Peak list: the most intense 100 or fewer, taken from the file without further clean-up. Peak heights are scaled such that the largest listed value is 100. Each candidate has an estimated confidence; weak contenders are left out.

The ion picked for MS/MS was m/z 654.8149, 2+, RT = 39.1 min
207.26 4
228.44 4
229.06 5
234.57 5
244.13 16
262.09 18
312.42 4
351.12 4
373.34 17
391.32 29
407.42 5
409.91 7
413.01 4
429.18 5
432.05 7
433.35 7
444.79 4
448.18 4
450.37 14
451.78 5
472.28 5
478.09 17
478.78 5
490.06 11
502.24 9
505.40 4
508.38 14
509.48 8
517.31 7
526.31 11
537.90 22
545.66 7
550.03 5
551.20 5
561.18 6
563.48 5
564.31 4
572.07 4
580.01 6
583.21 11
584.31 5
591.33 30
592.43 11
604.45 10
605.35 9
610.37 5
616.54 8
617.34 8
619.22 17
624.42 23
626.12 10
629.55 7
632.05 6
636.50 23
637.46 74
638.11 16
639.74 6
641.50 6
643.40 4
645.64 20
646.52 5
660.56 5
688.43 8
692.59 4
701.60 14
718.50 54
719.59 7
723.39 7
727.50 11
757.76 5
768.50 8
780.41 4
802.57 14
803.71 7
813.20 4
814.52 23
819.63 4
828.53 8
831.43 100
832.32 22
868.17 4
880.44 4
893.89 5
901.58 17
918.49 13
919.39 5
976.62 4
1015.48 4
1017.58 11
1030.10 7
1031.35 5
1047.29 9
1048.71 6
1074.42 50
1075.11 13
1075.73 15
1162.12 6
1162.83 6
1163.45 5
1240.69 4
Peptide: AYGWLNNVEDK
Probability correct: 99%
Next best: none close
PTMs: none; Mass error: +0.5 ppm; Explained intensity: 46%; Protein: Lysine-specific metallo-endopeptidase domain-containing protein (BN1708_006452, A0A0G4LEY1); Protein positions: 295-305; Species: Verticillium longisporum; Order not shown by the fragments: D10-K11
Fragment matches: 207.26 -> a2 | 244.13 -> y2-H2O | 262.09 -> y2 | 391.32 -> y3 | 450.37 -> a4 | 472.28 -> y4-H2O | 478.09 -> b4 | 490.06 -> y4 | 537.90 -> y9^2 | 591.33 -> b5 | 592.43 -> b5 M+1 | 604.45 -> y5 | 619.22 -> y10^2 | 645.64 -> p-H2O^2 | 688.43 -> b6-NH3 | 718.50 -> y6 | 719.59 -> y6 M+1 | 831.43 -> y7 | 832.32 -> y7 M+1 | 901.58 -> b8-NH3 | 918.49 -> b8 | 919.39 -> b8 M+1 | 1017.58 -> y8 | 1047.29 -> b9 | 1074.42 -> y9

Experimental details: Sample origin: Verticillium longisporum. Conditions of this sample: strain: Vl43; material: culture supernatant (exoproteome); medium: simulated xylem medium; time: 4 days in test medium after 4 days pre-culture. The proteins were cleaved with trypsin. Fragmentation: CID; instrument: LTQ Orbitrap Velos. MS2 resolution: low (0.5 m/z tolerance).